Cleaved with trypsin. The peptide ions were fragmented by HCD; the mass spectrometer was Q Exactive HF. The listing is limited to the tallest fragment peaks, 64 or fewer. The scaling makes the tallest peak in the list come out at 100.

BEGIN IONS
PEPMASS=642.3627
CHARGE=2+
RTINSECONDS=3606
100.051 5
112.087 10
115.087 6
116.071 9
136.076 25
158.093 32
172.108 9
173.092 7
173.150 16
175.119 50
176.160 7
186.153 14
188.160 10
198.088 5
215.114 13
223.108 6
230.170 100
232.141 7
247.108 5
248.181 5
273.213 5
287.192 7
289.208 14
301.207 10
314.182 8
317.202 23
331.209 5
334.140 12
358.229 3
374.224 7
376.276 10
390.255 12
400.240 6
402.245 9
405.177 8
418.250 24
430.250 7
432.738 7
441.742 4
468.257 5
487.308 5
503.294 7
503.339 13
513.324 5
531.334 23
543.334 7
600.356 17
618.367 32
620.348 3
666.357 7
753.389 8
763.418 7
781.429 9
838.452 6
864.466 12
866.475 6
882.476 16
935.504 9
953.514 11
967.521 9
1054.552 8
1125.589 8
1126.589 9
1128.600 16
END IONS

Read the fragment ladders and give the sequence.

Since the precursor at m/z 642.3627 has charge 2+, its neutral mass is 1282.711 Da.

y ions: C-terminus first, starting mass water plus a proton (19.018):
y1 175.119: +156.101 = R
y2 232.141: +57.022 = G
y3 331.209: +99.068 = V
y4 402.245: +71.036 = A
y5 503.294: +101.049 = T
y6 666.357: +163.063 = Y
y7 753.389: +87.032 = S
y8 866.475: +113.086 = L/I
y9 967.521: +101.046 = T
Remaining mass between the last y ion and MH+: 316.20 = S with the terminal +229.16

b series read N-terminus first; origin at a proton (1.007):
b1 317.202: +316.195 = S with the terminal +229.16
b2 418.250: +101.048 = T
b3 531.334: +113.084 = L/I
b4 618.367: +87.033 = S
b5 781.429: +163.062 = Y
b6 882.476: +101.047 = T
b7 953.514: +71.038 = A
Gap from the last b ion to MH+ - H2O: 312.19 = a gap consistent with R + R

Record: peptide (tmt)-STISYTAVGR, matched; mass 1282.708 Da, calculated. Note that the steps do not separate L from I.

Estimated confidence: 99%
Peak labels:
mz,ion
230.17,tag ion
175.12,y1+
618.37,b4+
158.09,y1-NH3+
136.08,Y immonium
418.25,b2+
317.20,b1+
531.33,b3+
600.36,b4-H2O+
882.48,b6+
289.21,a1+
215.11,y2-NH3+
503.34,a3+
390.26,a2+
864.47,b6-H2O+
953.51,b7+
112.09,R-NH3 immonium
781.43,b5+
402.25,y4+
935.50,b7-H2O+
967.52,y9+
753.39,y7+
314.18,y3-NH3+
173.09,TA internal
666.36,y6+
232.14,y2+
503.29,y5+
763.42,b5-H2O+
400.24,b2-H2O+
866.48,y8+
331.21,y3+
513.32,b3-H2O+